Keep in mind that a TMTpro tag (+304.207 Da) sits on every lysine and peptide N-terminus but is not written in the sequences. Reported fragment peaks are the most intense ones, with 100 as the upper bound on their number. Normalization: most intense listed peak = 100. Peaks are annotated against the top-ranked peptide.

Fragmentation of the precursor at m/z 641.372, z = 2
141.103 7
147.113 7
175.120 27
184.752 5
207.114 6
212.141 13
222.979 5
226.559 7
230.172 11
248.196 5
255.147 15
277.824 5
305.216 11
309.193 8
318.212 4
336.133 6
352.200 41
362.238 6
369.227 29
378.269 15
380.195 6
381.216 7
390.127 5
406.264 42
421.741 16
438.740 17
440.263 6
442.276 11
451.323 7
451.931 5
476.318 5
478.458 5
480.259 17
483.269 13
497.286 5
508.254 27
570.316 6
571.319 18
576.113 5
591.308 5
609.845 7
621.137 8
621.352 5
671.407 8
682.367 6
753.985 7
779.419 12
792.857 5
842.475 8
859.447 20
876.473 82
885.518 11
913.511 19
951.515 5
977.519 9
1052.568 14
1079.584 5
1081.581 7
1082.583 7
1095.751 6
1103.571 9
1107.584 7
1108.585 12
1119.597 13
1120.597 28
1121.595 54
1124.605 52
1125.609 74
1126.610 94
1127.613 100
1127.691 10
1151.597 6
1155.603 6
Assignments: y1 at 175.120, y2-17 at 255.147, whole tag at 305.216, y3-17 at 352.200, y3 at 369.227, a1 at 378.269, int(PPAN) at 380.195, b1 at 406.264, y9^2 at 438.740, y4 at 440.263, y5-17 at 480.259, y5 at 497.286, int(PPANGA) at 508.254, b4 at 671.407, y7 at 682.367, y8 at 779.419, b6 at 842.475, y9-17 at 859.447, y9 at 876.473, a7 at 885.518, b7 at 913.511
Ranked matches:
  TPPANGAPPR (99%)
Modifications: only the fixed ones
Elemental formula: C50[13C]7H93N15[15N]2O16
Theoretical neutral mass: 1280.7162 Da
Matched intensity: 36%
Cleavages seen: 8 of 9
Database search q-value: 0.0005
From protein: Proline-rich transmembrane protein 2 (Prrt2, E9PUL5)
Residues: 214-223
Organism: Mus musculus

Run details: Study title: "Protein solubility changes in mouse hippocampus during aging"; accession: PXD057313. Origin (species): Mus musculus. The sample: run type: fraction series; material: hippocampus; fraction: 27. Protease for the digest: trypsin. These are HCD spectra acquired on Orbitrap Exploris 480.